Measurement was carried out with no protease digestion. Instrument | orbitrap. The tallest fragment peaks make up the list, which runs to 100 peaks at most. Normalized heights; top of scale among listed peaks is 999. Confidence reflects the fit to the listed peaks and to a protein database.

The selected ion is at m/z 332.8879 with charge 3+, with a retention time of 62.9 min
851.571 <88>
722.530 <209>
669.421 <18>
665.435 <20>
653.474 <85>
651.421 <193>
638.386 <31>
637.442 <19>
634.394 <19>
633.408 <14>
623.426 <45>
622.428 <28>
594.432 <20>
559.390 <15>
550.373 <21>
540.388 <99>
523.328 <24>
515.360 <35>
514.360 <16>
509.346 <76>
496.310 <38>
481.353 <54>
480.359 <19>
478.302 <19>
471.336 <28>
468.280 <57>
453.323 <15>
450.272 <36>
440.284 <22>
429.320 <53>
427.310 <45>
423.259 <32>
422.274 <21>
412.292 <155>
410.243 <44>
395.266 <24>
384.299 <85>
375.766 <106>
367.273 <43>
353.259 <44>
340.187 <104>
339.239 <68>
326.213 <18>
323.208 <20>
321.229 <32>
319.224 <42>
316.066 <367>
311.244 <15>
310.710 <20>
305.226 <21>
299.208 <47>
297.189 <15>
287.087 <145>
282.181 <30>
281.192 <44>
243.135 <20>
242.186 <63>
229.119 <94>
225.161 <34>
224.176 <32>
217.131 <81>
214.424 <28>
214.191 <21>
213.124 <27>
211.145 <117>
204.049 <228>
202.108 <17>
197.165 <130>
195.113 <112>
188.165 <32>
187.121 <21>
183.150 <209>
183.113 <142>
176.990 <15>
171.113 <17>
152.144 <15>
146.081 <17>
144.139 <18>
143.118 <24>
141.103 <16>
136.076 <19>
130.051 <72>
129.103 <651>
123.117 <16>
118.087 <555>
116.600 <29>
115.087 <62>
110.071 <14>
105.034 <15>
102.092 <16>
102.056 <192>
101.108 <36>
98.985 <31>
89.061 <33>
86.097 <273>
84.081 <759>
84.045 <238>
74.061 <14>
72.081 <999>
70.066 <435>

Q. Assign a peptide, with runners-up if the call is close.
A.
* KLGLKPLEV: 0.99

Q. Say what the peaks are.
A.
immonium P: 70.066
immonium V: 72.081
immonium E-H2O: 84.045
immonium K-NH3: 84.081
immonium L/I: 86.097
a1: 101.108
immonium E: 102.056
y1: 118.087
b3-H2O++: 141.103
a2: 214.191
b2-H2O: 224.176
b2-NH3: 225.161
y2-H2O: 229.119
b2: 242.186
b3-NH3: 282.181
b3: 299.208
b6-NH3++: 310.710
b6++: 319.224
int. LKP: 339.239
int. PLE: 340.187
b7++: 375.766
a4: 384.299
b4-NH3: 395.266
b4: 412.292
b8++: 440.284
int. KPLE: 468.280
b5: 540.388
b6: 637.442

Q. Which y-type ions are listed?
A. y1.